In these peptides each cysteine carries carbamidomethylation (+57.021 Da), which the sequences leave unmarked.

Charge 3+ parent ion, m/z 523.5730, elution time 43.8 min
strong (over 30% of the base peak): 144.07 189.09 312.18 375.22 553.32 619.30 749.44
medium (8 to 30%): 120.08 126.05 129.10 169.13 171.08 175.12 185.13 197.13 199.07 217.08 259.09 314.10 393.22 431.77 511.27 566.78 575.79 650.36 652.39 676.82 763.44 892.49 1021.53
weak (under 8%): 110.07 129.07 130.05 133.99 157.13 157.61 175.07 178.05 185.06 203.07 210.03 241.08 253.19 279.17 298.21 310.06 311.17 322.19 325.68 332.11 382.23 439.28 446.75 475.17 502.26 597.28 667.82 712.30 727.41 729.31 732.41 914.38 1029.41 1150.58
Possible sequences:
1. DTDSEEELKEAFR 0.99
Mods: none | Formula: C65H101N17O28 | Theoretical neutral mass: 1567.7002 Da | Share of listed intensity explained: 37% | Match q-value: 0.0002 | Residues the ladder does not order: D1-T2, K9-E10
Fragment annotation: 189.09 a2; 619.30 y10++; 650.36 y5; 676.82 y11++; 175.12 y1; 217.08 b2; 763.44 y6; 892.49 y7; 511.27 y8++; 199.07 b2-H2O; 1021.53 y8; 393.22 y3; 314.10 b3-H2O; 575.79 y9++; 566.78 y9-H2O++; 120.08 imm(F); 667.82 y11-H2O++; 502.26 y8-H2O++; 382.23 y6++; 322.19 y2; 325.68 y5++; 1150.58 y9; 475.17 int(SEEE); 446.75 y7++; 332.11 b3

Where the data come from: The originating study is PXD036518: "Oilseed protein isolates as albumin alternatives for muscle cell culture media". The proteins had been digested by trypsin. Setup: Orbitrap Exploris 480, HCD.